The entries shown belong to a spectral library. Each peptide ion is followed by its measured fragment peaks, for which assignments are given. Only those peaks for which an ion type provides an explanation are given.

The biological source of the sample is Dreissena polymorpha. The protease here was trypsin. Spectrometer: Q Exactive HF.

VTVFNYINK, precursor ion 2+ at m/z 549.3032
84.081; 73 (imm K-NH3)
86.097; 100 (imm L/I)
87.056; 27 (imm N)
120.081; 204 (imm F)
129.102; 183 (y1-H2O)
130.086; 30 (y1-NH3)
136.076; 54 (imm Y)
147.113; 90 (y1)
173.128; 999 (a2)
183.113; 420 (b2-H2O)
201.123; 472 (b2)
219.149; 126 (VF-CO internal)
228.134; 20 (IN internal)
243.146; 28 (y2-H2O)
244.128; 90 (y2-NH3)
247.144; 79 (VF internal)
250.119; 89 (NY-CO internal)
261.155; 411 (y2)
262.118; 311 (FN internal)
278.113; 135 (NY internal)
282.181; 191 (b3-H2O)
361.187; 168 (VFN internal)
374.240; 196 (y3)
391.197; 117 (y6-NH3++)
425.181; 260 (FNY internal)
524.250; 86 (VFNY internal)
537.306; 148 (y4)
634.314; 31 (y5-NH3)
651.349; 176 (y5)
781.392; 20 (y6-NH3)
798.414; 380 (y6)
897.483; 236 (y7)
998.524; 93 (y8)
Estimated confidence: 0.99

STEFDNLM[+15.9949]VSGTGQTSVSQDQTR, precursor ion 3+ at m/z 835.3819
175.119; 213 (y1)
189.086; 69 (b2)
203.102; 60 (TE-CO internal)
213.087; 62 (TE-H2O internal)
231.098; 163 (TE internal)
300.119; 221 (b3-H2O)
404.225; 257 (y3)
519.252; 76 (y4)
647.311; 253 (y5)
734.343; 999 (y6)
807.355; 70 (b7)
833.410; 337 (y7)
920.442; 491 (y8)
1021.491; 410 (y9)
1206.571; 69 (y11)
1364.643; 87 (y13)
Estimated confidence: 0.99